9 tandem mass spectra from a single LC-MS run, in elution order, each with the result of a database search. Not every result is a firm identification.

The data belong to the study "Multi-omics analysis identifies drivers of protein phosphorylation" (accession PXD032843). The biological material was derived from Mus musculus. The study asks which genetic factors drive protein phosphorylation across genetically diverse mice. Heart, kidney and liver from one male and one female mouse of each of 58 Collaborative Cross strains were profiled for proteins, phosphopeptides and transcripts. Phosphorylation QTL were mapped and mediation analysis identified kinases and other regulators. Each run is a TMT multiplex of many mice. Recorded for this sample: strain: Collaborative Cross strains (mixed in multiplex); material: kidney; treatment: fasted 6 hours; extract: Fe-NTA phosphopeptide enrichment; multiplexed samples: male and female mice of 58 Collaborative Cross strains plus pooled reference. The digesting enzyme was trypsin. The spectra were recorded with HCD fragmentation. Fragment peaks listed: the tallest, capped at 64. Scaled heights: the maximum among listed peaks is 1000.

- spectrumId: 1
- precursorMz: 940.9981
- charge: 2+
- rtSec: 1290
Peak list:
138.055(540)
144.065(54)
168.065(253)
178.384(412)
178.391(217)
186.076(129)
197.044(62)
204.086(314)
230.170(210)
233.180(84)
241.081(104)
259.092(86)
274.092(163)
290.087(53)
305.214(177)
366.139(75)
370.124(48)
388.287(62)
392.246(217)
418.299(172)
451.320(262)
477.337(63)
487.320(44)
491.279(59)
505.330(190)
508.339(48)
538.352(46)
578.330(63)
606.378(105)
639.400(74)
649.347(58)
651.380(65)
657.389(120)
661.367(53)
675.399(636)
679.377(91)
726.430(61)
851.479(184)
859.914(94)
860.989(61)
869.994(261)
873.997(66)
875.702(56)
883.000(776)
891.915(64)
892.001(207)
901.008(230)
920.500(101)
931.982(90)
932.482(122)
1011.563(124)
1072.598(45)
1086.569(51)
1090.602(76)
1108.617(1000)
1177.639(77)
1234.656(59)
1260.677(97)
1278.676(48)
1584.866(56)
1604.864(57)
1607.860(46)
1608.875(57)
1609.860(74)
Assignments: 451.320 is y1 | 639.400 is y3 | 726.430 is y4 | 1011.563 is y7 | 1108.617 is y8 | 392.246 is b1 | 505.330 is b2 | 606.378 is b3 | 1090.602 is y8-H2O | 1177.639 is y9-H3PO4 | 1278.676 is y10-H3PO4 | 487.320 is b2-H2O | 675.399 is b4-H3PO4 | 477.337 is a2 | 892.001 is parent-H3PO4²⁺ | 931.982 is parent-H2O²⁺ | 932.482 is parent-NH3²⁺ | 305.214 is whole tag
Possible identities:
1. (tmtpro)-SITS(ph)PPSTSSTK(tmtpro) (confidence 0.99)

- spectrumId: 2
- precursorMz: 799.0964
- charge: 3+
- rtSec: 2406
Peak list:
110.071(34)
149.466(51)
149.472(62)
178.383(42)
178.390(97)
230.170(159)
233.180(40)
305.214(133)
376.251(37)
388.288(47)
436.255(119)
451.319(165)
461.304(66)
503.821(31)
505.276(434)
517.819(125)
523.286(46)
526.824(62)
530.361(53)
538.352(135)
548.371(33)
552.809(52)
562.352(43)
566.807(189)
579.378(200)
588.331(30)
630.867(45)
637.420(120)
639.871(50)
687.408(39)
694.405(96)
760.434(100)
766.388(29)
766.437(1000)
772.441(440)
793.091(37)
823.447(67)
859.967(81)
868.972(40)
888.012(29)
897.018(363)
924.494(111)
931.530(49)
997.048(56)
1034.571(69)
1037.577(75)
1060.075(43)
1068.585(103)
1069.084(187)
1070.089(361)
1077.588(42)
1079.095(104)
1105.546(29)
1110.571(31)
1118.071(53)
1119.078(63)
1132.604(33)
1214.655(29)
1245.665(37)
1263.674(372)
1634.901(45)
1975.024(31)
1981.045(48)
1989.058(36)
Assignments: 451.319 is y1 | 579.378 is y2 | 694.405 is y3 | 823.447 is y4 | 924.494 is y5 | 1037.577 is y6 | 1263.674 is y8 | 897.018 is y10²⁺ | 436.255 is b1 | 1132.604 is b4 | 566.807 is b4²⁺ | 562.352 is y2-NH3 | 1245.665 is y8-H2O | 888.012 is y10-H2O²⁺ | 931.530 is y11-H3PO4²⁺ | 505.276 is b2-H3PO4 | 517.819 is b4-H3PO4²⁺ | 630.867 is b6-H3PO4²⁺ | 687.408 is b7-H3PO4²⁺ | 859.967 is b10-H3PO4²⁺ | 766.437 is parent-H3PO4³⁺ | 793.091 is parent-H2O³⁺ | 530.361 is int(PK(tmtpro)) | 305.214 is whole tag
Possible identities:
1. (tmtpro)-MS(ph)PK(tmtpro)PELTEDQK(tmtpro) (confidence 0.99)

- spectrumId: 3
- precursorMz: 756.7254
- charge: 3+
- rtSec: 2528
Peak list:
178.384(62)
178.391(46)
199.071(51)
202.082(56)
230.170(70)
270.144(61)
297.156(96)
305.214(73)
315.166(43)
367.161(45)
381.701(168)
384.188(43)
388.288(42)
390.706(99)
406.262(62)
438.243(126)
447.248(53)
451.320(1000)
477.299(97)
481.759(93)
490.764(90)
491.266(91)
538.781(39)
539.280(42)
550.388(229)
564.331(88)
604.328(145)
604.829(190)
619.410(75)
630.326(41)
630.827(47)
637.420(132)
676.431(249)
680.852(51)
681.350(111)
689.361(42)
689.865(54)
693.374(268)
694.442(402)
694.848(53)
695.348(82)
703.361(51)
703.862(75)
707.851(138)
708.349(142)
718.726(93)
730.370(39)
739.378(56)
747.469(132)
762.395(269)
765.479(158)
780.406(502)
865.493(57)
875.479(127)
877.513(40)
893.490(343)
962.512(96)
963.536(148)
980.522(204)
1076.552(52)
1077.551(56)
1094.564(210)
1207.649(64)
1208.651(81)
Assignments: 451.320 is y1 | 550.388 is y2 | 637.420 is y3 | 694.442 is y4 | 765.479 is y5 | 406.262 is b1 | 477.299 is b2 | 564.331 is b3 | 693.374 is b4 | 780.406 is b5 | 893.490 is b6 | 980.522 is b7 | 1094.564 is b8 | 1207.649 is b9 | 619.410 is y3-H2O | 676.431 is y4-H2O | 747.469 is y5-H2O | 963.536 is y7-H3PO4 | 762.395 is b5-H2O | 875.479 is b6-H2O | 962.512 is b7-H2O | 1076.552 is b8-H2O | 865.493 is a6 | 202.082 is int(SN) | 297.156 is int(ISN-H2O) | 315.166 is int(ISN) | 305.214 is whole tag | 1077.551 is b8-H2O isotope | 1208.651 is b9 isotope
Possible identities:
1. (tmtpro)-TASESISNLS(ph)EAGSVK(tmtpro) (confidence 0.95)

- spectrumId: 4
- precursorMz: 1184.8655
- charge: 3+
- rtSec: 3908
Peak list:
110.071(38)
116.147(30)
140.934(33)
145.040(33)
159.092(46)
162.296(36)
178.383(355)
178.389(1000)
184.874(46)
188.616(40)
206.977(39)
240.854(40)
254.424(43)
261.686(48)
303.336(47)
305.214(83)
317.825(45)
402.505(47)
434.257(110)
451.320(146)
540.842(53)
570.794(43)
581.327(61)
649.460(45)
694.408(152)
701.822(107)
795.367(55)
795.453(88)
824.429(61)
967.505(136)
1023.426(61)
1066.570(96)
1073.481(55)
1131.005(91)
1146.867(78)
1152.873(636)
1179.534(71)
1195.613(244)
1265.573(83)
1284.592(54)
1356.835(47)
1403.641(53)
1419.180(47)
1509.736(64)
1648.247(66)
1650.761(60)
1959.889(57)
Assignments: 451.320 is y1 | 824.429 is y4 | 434.257 is b1 | 581.327 is b2 | 694.408 is b3 | 795.453 is b4 | 967.505 is b6 | 1066.570 is b7 | 1195.613 is b8 | 1265.573 is y8-H3PO4 | 701.822 is y9-H3PO4²⁺ | 110.071 is imm. H | 159.092 is imm. W | 305.214 is whole tag
Possible identities:
1. (tmtpro)-EFITGDVEPTDAESAWHS(ph)ENEEEDK(tmtpro) (confidence 0.98)

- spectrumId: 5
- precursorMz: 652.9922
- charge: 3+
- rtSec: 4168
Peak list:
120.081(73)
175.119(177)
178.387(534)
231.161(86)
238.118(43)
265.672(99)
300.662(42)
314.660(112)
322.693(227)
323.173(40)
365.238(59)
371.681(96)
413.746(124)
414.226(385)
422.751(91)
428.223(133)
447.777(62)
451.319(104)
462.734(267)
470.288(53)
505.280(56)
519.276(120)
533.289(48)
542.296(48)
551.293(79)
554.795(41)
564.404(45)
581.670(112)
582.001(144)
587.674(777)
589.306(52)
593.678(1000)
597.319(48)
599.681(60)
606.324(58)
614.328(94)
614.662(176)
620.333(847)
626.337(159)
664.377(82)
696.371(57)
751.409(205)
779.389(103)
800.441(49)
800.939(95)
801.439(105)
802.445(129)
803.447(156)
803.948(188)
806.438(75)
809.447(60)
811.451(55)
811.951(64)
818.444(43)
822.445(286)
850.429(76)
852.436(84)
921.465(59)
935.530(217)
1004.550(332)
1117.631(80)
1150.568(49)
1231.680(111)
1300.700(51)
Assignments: 175.119 is y1 | 551.293 is y4 | 664.377 is y5 | 751.409 is y6 | 822.445 is y7 | 935.530 is y8 | 231.161 is b1²⁺ | 314.660 is b2²⁺ | 371.681 is b3²⁺ | 428.223 is b4²⁺ | 533.289 is y4-H2O | 1004.550 is y9-H3PO4 | 1117.631 is y10-H3PO4 | 1231.680 is y11-H3PO4 | 265.672 is b2-H3PO4²⁺ | 322.693 is b3-H3PO4²⁺ | 462.734 is b5-H3PO4²⁺ | 519.276 is b6-H3PO4²⁺ | 554.795 is b7-H3PO4²⁺ | 620.333 is parent-H3PO4³⁺ | 120.081 is imm. F
Possible identities:
1. (tmtpro)-RS(ph)NLS(ph)LASLTFQR (confidence 0.99)

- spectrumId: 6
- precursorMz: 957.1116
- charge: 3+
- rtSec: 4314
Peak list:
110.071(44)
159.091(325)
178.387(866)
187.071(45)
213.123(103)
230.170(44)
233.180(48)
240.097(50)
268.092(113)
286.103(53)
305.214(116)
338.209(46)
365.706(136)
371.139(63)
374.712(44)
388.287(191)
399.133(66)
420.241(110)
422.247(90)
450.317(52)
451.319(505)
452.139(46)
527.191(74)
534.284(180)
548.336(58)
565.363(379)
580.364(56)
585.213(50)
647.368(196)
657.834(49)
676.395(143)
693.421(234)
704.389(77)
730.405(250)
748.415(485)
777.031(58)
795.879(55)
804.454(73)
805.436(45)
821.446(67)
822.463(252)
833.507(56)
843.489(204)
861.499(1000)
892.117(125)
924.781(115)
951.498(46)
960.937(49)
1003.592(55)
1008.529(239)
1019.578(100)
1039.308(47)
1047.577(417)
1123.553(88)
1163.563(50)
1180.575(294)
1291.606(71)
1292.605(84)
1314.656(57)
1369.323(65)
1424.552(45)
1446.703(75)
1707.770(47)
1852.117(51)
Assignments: 451.319 is y1 | 565.363 is y2 | 693.421 is y3 | 822.463 is y4 | 951.498 is y5 | 1008.529 is y6 | 1123.553 is y7 | 1180.575 is y8 | 420.241 is b1 | 534.284 is b2 | 647.368 is b3 | 748.415 is b4 | 861.499 is b5 | 1047.577 is b6 | 548.336 is y2-NH3 | 676.395 is y3-NH3 | 804.454 is y4-H2O | 805.436 is y4-NH3 | 1291.606 is y9-NH3 | 730.405 is b4-H2O | 843.489 is b5-H2O | 833.507 is a5 | 1019.578 is a6 | 187.071 is int(GE) | 159.091 is imm. W | 305.214 is whole tag | 1292.605 is y9-NH3 isotope
Possible identities:
1. (tmtpro)-DNLTLWTS(ph)DMQGDGEEQNK(tmtpro) (confidence 0.80)
2. (tmtpro)-DNLTLWT(ph)SDMQGDGEEQNK(tmtpro) (confidence 0.20)
The site of the modification is ambiguous.

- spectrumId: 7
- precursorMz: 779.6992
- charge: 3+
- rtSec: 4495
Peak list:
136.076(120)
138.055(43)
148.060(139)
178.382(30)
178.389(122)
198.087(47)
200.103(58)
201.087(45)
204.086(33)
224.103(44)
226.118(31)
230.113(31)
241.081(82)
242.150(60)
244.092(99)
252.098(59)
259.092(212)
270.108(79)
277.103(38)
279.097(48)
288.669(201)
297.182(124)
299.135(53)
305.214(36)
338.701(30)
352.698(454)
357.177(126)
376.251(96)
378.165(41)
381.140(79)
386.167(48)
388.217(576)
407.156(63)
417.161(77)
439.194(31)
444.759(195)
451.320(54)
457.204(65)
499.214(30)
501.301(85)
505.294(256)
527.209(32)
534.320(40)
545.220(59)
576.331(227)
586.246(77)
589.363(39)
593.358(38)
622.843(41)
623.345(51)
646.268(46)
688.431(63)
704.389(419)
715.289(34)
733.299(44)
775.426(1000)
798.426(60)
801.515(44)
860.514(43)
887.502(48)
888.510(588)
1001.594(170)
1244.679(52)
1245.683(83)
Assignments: 148.060 is y1 | 277.103 is y2 | 376.251 is b1 | 505.294 is b2 | 576.331 is b3 | 704.389 is b4 | 775.426 is b5 | 888.510 is b6 | 1001.594 is b7 | 1244.679 is b9 | 259.092 is y2-H2O | 417.161 is y4-H3PO4 | 545.220 is y5-H3PO4 | 646.268 is y6-H3PO4 | 733.299 is y7-H3PO4 | 860.514 is a6 | 200.103 is int(AQ) | 201.087 is int(EA) | 230.113 is int(TQ) | 242.150 is int(LQ) | 244.092 is int(QD) | 279.097 is int(DY) | 357.177 is int(LQD) | 378.165 is int(DYV) | 407.156 is int(QDY) | 136.076 is imm. Y | 305.214 is whole tag
Possible identities:
1. (tmtpro)-AEAQALLQDYVSTQS(ph)AEE (confidence 0.70)
2. (tmtpro)-AEAQALLQDYVS(ph)TQSAEE (confidence 0.10)
3. (tmtpro)-AEAQALLQDYVST(ph)QSAEE (confidence 0.10)
4. (tmtpro)-AEAQALLQDY(ph)VSTQSAEE (confidence 0.05)
The site of the modification is ambiguous.

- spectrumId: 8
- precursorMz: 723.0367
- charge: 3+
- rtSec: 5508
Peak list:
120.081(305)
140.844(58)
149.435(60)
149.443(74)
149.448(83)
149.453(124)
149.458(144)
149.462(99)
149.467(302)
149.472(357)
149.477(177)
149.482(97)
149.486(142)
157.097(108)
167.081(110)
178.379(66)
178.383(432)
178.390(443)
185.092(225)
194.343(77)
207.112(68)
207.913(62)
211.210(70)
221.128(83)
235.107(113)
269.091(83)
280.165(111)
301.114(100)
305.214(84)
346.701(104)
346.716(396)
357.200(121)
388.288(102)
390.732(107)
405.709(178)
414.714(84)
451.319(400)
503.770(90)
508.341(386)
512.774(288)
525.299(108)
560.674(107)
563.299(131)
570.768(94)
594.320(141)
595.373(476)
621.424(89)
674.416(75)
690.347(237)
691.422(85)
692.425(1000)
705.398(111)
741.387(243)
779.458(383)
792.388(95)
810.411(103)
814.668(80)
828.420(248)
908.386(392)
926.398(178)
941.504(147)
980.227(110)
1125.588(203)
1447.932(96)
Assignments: 451.319 is y1 | 508.341 is y2 | 595.373 is y3 | 692.425 is y4 | 346.716 is y4²⁺ | 779.458 is y5 | 525.299 is b2 | 926.398 is b5 | 674.416 is y4-H2O | 594.320 is b3-H3PO4 | 741.387 is b4-H3PO4 | 828.420 is b5-H3PO4 | 908.386 is b5-H2O | 941.504 is b6-H3PO4 | 157.097 is int(SP-CO) | 167.081 is int(SP-H2O) | 185.092 is int(SP) | 207.112 is int(FS-CO) | 235.107 is int(FS) | 120.081 is imm. F | 305.214 is whole tag
Possible identities:
1. (tmtpro)-GYS(ph)FSLTTFSPSGK(tmtpro) (confidence 0.98)

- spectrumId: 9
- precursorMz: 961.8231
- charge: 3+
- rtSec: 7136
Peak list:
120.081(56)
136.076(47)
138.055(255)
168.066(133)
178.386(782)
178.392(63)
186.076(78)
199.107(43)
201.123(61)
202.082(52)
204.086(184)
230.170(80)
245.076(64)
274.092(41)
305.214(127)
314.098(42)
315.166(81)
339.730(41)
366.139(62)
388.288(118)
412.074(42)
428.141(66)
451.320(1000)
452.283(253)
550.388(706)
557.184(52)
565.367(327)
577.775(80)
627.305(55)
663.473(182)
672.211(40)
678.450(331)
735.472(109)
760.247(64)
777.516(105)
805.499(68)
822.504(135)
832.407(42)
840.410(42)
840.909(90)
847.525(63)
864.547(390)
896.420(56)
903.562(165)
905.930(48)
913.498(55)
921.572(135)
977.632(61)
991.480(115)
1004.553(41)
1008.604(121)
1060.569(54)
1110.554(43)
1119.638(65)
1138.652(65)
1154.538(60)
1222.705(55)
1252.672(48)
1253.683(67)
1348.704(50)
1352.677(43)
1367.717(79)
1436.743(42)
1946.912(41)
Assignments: 451.320 is y1 | 550.388 is y2 | 663.473 is y3 | 777.516 is y4 | 864.547 is y5 | 977.632 is y6 | 452.283 is b1 | 565.367 is b2 | 678.450 is b3 | 735.472 is b4 | 822.504 is b5 | 921.572 is b6 | 1008.604 is b7 | 1252.672 is b9 | 847.525 is y5-NH3 | 903.562 is b6-H2O | 1119.638 is b8-H2O | 1348.704 is b10-H2O | 201.123 is int(IS) | 202.082 is int(SN) | 245.076 is int(ED) | 315.166 is int(ISN) | 412.074 is int(S(ph)ED) | 120.081 is imm. F | 305.214 is whole tag | 1253.683 is b9 isotope
Possible identities:
1. (tmtpro)-FIIGSVSEDNS(ph)EDEISNLVK(tmtpro) (confidence 0.98)